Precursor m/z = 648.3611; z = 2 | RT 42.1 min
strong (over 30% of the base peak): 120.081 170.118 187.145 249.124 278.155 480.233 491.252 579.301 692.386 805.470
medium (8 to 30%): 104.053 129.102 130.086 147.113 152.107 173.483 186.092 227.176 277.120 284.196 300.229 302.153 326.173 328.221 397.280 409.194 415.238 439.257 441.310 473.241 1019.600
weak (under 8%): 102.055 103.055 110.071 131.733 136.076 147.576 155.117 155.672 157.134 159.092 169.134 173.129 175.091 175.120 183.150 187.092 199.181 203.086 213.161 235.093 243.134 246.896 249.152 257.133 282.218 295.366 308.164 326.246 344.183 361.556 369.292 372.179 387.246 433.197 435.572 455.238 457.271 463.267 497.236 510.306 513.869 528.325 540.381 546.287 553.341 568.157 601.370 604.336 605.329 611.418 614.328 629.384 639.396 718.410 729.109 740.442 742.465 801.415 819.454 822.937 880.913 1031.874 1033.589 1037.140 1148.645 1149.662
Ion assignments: y1 = 147.113 | y2 = 278.155 | y3 = 409.194 | y4 = 480.233 | y5 = 579.301 | y6 = 692.386 | y7 = 805.470 | y8 = 1019.600 | y8^2+ = 510.306 | y9 = 1148.645 | b2 = 277.120 | b3 = 491.252 | b4 = 604.336 | y1-H2O = 129.102 | y1-NH3 = 130.086 | b3-H2O = 473.241 | a2 = 249.124 | int(AM-CO) = 175.091 | int(LI-CO) = 199.181 | int(AM) = 203.086 | int(IV) = 213.161 | int(LI) = 227.176 | int(IVA) = 284.196 | int(K(hib)L-CO) = 300.229 | int(VAM) = 302.153 | int(EK(hib)-H2O) = 326.173 | int(LIV) = 326.246 | int(K(hib)L) = 328.221 | int(EK(hib)) = 344.183 | int(LIVA) = 397.280 | int(IVAM) = 415.238 | int(VAMM) = 433.197 | int(K(hib)LI) = 441.310 | int(K(hib)LIV) = 540.381 | immonium E = 102.055 | immonium M = 104.053 | immonium F = 120.081
Ranking:
* FEK(hib)LIVAMMK	0.90
PTMs: hydroxyisobutyrylation on K3; Mass error: +3.7 ppm; Bonds covered: 9 of 9; Protein match: Annexin A5 (Anxa5, P48036); Location: 75-84; Organism: Mus musculus; Precursor neutral mass: 1294.708 Da

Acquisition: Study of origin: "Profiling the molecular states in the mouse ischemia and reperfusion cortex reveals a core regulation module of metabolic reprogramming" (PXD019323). Derived from Mus musculus. Brain tissue lysed in 8 M urea, reduced, alkylated, trypsin digested; lactylpeptides enriched with pan anti-lactyllysine antibody beads; nanoLC (EASY-nLC 1000, 15 cm C18) on Q Exactive Plus, DDA top 12. Proteins were cut into peptides with trypsin. For these measurements the instrument was Q Exactive Plus and fragmentation was done by HCD.